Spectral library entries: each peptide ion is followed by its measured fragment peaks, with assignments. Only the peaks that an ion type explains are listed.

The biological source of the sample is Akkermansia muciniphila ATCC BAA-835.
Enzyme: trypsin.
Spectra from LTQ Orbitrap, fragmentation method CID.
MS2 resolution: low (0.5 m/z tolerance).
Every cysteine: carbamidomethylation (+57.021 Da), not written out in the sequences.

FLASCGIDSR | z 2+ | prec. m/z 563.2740
MZ=233.07|INT=103 a(2)
MZ=260.81|INT=339 b(2)
MZ=262.19|INT=141 y(2)
MZ=331.89|INT=120 b(3)
MZ=377.37|INT=94 y(3)
MZ=433.16|INT=140 y(8)++
MZ=490.22|INT=38 y(4)
MZ=491.29|INT=11 y(4) isotope
MZ=547.35|INT=172 y(5)
MZ=554.19|INT=252 p-H2O++
MZ=579.30|INT=39 b(5)
MZ=618.22|INT=24 b(6)-H2O
MZ=707.27|INT=142 y(6)
MZ=731.25|INT=47 b(7)-H2O
MZ=749.16|INT=97 b(7)
MZ=794.36|INT=337 y(7)
MZ=795.37|INT=12 y(7) isotope
MZ=864.14|INT=266 b(8)
MZ=865.41|INT=999 y(8)
MZ=866.49|INT=24 y(8) isotope
Confidence in the match: almost certain

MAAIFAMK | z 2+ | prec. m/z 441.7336
MZ=174.92|INT=110 a(2)
MZ=202.85|INT=267 b(2)
MZ=274.12|INT=113 b(3)
MZ=386.91|INT=51 b(4)
MZ=496.19|INT=133 y(4)
MZ=534.13|INT=20 b(5)
MZ=605.11|INT=23 b(6)
MZ=609.26|INT=149 y(5)
MZ=680.23|INT=999 y(6)
MZ=681.33|INT=62 y(6) isotope
MZ=736.12|INT=46 b(7)
MZ=751.25|INT=398 y(7)
MZ=752.29|INT=36 y(7) isotope
Confidence in the match: almost certain